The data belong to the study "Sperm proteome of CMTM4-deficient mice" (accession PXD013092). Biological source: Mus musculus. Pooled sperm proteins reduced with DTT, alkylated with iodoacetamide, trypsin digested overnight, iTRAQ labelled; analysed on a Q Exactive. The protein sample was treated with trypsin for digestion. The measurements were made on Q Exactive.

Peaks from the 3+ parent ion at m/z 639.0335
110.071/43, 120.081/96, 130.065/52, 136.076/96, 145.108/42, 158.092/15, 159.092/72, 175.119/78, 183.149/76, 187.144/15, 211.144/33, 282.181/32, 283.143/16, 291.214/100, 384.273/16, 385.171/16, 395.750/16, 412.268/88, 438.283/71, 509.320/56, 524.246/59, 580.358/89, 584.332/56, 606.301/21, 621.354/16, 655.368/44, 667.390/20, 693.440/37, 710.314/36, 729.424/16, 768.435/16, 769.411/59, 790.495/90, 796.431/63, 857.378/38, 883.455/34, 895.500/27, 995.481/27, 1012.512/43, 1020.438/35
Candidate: [+144.1021]-WGPVANWGLPLAAFK[+144.1021] [0.99]
Modified residues: an iTRAQ 4-plex tag on the N-terminus and an iTRAQ 4-plex tag on K15
Chemical formula: C89[13C]6H139N21[15N]2O19
Calculated mass: 1914.0760 Da
Cleavages seen: 10 of 14
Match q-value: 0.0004
Protein: Mitochondrial pyruvate carrier (Gm4984, A0ABJ3HKL2)
Location: 30-44
Organism: Mus musculus
Termini: one end was not made by the enzyme
Marked peaks:
120.08,imm. F
145.11,whole tag
159.09,imm. W
183.15,internal-LP-CO
211.14,internal-LP
282.18,internal-PLA
291.21,y1
395.75,y6^2
438.28,y2
509.32,y3
580.36,y4
584.33,b4
655.37,b5
693.44,y5
769.41,b6
790.50,y6
995.48,b8-NH3
1012.51,b8